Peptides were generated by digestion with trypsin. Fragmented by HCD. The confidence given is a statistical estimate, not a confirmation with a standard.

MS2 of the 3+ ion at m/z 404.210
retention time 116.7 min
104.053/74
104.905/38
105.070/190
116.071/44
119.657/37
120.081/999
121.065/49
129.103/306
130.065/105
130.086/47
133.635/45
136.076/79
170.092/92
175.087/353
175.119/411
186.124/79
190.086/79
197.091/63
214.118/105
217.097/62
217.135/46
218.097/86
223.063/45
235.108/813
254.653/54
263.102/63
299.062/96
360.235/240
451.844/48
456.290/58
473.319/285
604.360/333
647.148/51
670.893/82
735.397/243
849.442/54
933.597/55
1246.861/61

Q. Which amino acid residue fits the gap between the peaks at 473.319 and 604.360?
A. Subtraction gives 131.041, which matches the residue mass of methionine (M) (131.040).

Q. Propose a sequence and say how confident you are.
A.
1. DFVNMMLGKR, very likely, 90%

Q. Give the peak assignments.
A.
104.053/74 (imm. M)
104.905/38 (none)
105.070/190 (none)
116.071/44 (none)
119.657/37 (none)
120.081/999 (imm. F)
121.065/49 (none)
129.103/306 (none)
130.065/105 (none)
130.086/47 (none)
133.635/45 (none)
136.076/79 (none)
170.092/92 (none)
175.087/353 (none)
175.119/411 (y(1))
186.124/79 (internal GK)
190.086/79 (none)
197.091/63 (none)
214.118/105 (internal VN)
217.097/62 (none)
217.135/46 (none)
218.097/86 (none)
223.063/45 (none)
235.108/813 (a(2))
254.653/54 (none)
263.102/63 (b(2))
299.062/96 (none)
360.235/240 (y(3))
451.844/48 (none)
456.290/58 (y(4)-NH3)
473.319/285 (y(4))
604.360/333 (y(5))
647.148/51 (none)
670.893/82 (none)
735.397/243 (y(6))
849.442/54 (y(7))
933.597/55 (none)
1246.861/61 (none)

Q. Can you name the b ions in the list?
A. b2.

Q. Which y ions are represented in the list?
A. y1, y3, y4, y5, y6 and y7.

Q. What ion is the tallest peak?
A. m/z 120.081 is imm. F: the immonium ion of phenylalanine.